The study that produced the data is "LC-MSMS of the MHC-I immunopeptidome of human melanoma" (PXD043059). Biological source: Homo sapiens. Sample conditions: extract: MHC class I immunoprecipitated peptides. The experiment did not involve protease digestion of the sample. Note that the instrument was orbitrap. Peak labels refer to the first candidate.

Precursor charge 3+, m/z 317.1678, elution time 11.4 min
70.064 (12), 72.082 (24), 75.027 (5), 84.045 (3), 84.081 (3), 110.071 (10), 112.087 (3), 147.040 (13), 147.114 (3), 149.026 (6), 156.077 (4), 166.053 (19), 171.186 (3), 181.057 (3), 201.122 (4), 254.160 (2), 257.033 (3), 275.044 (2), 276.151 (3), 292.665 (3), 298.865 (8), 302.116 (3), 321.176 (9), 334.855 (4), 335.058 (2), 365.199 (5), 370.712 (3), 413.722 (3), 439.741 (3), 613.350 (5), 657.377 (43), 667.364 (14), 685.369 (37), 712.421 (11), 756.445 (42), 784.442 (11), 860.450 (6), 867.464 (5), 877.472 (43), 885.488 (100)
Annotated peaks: 657.377: a6; 756.445: a7; 685.369: b6; 72.082: imm(V); 166.053: y1; 667.364: b6-18; 70.064: imm(P); 784.442: b7; 201.122: y2-64; 112.087: imm(R-17); 292.665: b5^2; 254.160: b2
Proposed sequence: RPRSSTVM(ox) [very high]
Mods: oxidation on M8; Theoretical neutral mass: 948.4811 Da; Precursor mass error: +0.5 ppm; Intensity explained: 44%; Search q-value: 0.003; From protein: Endoplasmic reticulum lectin 1 (ERLEC1, Q96DZ1); Measured neutral mass: 948.482 Da